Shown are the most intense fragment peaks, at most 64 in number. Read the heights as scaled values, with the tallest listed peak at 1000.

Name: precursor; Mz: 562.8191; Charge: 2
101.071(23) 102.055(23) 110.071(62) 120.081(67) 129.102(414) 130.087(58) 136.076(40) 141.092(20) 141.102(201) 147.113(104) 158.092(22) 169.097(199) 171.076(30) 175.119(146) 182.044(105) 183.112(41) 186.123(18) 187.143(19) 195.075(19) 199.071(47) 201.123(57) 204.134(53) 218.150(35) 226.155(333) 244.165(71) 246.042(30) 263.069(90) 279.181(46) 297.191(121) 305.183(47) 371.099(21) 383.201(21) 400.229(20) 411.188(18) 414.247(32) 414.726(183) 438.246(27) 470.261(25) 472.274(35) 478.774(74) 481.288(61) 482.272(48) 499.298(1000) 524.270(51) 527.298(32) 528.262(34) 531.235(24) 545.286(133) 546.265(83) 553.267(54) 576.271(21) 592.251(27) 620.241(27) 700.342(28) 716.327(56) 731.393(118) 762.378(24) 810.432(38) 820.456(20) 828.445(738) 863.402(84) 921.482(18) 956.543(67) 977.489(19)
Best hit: APKPPSEITGK (prob. 0.99)
PTMs: none; Precursor error: -0.1 ppm; Matched intensity: 46%; Bonds covered: 7 of 10; Protein: Nucleoporin NSP1-like C-terminal domain-containing protein (AXG93_1052s1190, A0A176VWN8); Protein positions: 549-559; Residues the ladder does not order: P5-I8
Matched peaks:
- y8, 828.445
- y1-H2O, 129.102
- a2, 141.102
- b2, 169.097
- y8++, 414.726
- b3, 297.191
- y7, 731.393
- y1, 147.113
- y9++, 478.774
- y9, 956.543
- y1-NH3, 130.087
- y2, 204.134
- int. PPSEI, 524.270
- y3, 305.183
- b3-H2O, 279.181
- y8-H2O, 810.432
- int. PSEIT, 528.262
- y10++, 527.298
- y9-NH3++, 470.261
- imm E, 102.055
- b8, 820.456
- y2-H2O, 186.123
- int. PPSE, 411.188

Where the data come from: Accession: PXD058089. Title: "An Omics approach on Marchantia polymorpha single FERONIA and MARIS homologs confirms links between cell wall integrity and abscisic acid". In terms of species, the sample is from Marchantia polymorpha. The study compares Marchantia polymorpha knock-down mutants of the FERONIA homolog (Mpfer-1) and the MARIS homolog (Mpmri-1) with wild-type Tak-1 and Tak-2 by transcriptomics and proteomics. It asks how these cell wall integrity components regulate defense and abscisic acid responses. The sample: run type: fraction series; material: thallus with rhizoids; pooled conditions: Tak-1, Tak-2, Mpfer-1, Mpmri-1; extract: strong cation exchange fractionation; fraction: SCX fraction 7. The sample was digested using trypsin. MS2 spectra: HCD, acquired on Q Exactive Plus.